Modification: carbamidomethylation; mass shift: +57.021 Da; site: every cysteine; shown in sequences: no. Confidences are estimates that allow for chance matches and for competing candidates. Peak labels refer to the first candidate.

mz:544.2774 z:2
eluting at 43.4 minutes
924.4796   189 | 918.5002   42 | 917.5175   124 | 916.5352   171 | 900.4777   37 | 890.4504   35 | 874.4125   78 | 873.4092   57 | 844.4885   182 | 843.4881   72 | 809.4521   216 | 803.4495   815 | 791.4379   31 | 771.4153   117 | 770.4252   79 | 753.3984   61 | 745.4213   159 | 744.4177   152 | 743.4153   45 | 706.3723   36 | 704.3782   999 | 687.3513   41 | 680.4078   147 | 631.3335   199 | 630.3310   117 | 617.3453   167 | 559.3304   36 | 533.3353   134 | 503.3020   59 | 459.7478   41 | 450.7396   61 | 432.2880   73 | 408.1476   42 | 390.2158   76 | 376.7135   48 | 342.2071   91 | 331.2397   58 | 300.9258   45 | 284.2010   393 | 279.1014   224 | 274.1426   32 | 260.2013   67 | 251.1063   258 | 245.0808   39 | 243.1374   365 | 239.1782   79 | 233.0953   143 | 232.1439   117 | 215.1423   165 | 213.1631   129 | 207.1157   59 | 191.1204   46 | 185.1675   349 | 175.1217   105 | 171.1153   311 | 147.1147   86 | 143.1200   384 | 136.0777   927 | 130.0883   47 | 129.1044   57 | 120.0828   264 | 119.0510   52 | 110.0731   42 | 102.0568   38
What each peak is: 147.1147 -> y1, 260.2013 -> y2, 331.2397 -> y3, 432.2880 -> y4, 533.3353 -> y5, 680.4078 -> y6, 809.4521 -> y7, 924.4796 -> y8, 279.1014 -> b2, 408.1476 -> b3, 129.1044 -> y1-H2O, 130.0883 -> y1-NH3, 791.4379 -> y7-H2O, 251.1063 -> a2, 274.1426 -> int(TTA), 102.0568 -> Imm-E, 120.0828 -> Imm-F, 136.0777 -> Imm-Y
Likeliest peptide: YDEFTTALK, very high, 99%
Modified residues: none
Calculated monoisotopic mass: 1086.5233 Da
Error: +15.5 ppm
Backbone bonds with an ion: 8 of 8
Species: Brochothrix thermosphacta

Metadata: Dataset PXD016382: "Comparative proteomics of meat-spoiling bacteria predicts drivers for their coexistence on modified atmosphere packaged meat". Conditions of this sample: material: bacterial cells; medium: meat simulation medium; time: exponential growth phase. Digestion protease: trypsin. Instrument used: Q Exactive HF-X. Fragmentation used: HCD.